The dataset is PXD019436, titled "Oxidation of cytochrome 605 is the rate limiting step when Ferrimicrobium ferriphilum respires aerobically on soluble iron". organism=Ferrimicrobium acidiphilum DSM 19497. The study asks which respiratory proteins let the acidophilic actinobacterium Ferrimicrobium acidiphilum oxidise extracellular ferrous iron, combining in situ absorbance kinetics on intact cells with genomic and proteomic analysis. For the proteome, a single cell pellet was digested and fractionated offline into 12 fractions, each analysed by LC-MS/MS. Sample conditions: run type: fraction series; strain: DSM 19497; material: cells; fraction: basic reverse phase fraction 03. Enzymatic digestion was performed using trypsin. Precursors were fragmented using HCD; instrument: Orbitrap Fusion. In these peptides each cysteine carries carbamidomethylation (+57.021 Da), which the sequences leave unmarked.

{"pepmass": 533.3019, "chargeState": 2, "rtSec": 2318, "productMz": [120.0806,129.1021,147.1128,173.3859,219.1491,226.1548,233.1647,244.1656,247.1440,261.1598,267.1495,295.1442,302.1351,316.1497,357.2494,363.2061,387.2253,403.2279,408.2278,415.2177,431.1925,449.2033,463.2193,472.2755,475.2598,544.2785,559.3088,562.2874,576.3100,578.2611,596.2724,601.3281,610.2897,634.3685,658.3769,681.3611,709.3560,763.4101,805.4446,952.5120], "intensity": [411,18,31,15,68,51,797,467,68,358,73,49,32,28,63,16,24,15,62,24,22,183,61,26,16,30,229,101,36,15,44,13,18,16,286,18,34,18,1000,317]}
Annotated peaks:
147.1128 y1 +K
244.1656 y2 +P
357.2494 y3 +I
472.2755 y4 +D
559.3088 y5 +S
658.3769 y6 +V
805.4446 y7 +F
403.2279 y7 2+
952.5120 y8 +F
261.1598 b2 +IF
408.2278 b3 +F
709.3560 b6 +VSD
129.1021 y1-H2O
226.1548 y2-H2O
233.1647 a2
681.3611 a6
219.1491 int FV-CO
247.1440 int FV
267.1495 int FF-CO
295.1442 int FF
302.1351 int VSD
316.1497 int SDI
415.2177 int VSDI
449.2033 int FVSD
120.0806 imm. F
Best candidate: IFFVSDIPK
Match probability: 99%
Mods: none
Elemental formula: C53H80N10O13
Theoretical neutral mass: 1064.5906 Da
Bonds covered: 8 of 8
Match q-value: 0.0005
Protein: Acetyl-coenzyme A synthetase (acsA3, A0A0D8FSF9)
Position in protein: 593-601
Organism: Ferrimicrobium acidiphilum
Precursor neutral mass: 1064.589 Da